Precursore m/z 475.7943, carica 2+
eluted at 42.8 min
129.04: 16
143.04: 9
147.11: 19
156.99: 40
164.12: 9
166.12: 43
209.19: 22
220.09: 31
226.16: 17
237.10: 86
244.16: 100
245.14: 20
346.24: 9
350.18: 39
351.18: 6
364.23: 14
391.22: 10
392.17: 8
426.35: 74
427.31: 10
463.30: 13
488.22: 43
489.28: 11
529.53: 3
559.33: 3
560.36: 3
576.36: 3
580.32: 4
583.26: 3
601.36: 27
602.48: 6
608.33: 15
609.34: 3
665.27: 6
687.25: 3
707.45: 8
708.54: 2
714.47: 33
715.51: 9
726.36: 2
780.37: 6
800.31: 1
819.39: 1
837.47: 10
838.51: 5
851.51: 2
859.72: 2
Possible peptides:
#1 VHILPFPK	99%
Mods: none | Calculated mass: 949.5749 Da | Share of listed intensity explained: 68% | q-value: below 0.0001 | Protein: Myotubularin-related protein 13 (Sbf2, E9PXF8) | Location: 488-495 | Precursor neutral mass: 949.574 Da | Residues the ladder does not order: none
Ion assignments: y2 = 244.16, b2 = 237.10, y7^2 = 426.35, y4 = 488.22, b3 = 350.18, y6 = 714.47, y5 = 601.36, a2 = 209.19, y1 = 147.11, y2-H2O = 226.16, y1-H2O = 129.04, b4 = 463.30, y4 M+1 = 489.28, y3 = 391.22, y6 M+1 = 715.51, b6 = 707.45, b3 M+1 = 351.18, y5 M+1 = 602.48, b5 = 560.36, y5-H2O = 583.26, b6 M+1 = 708.54, y7 = 851.51

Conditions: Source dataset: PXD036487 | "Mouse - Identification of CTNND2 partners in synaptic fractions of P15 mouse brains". Sample organism: Mus musculus. Conditions of this sample: strain: Swiss; material: brain synaptic membrane fraction; time: postnatal day 15. The sample was digested using trypsin. The mass spectrometer used was Orbitrap Fusion, with HCD as the fragmentation method. MS2 resolution: low (0.5 m/z tolerance).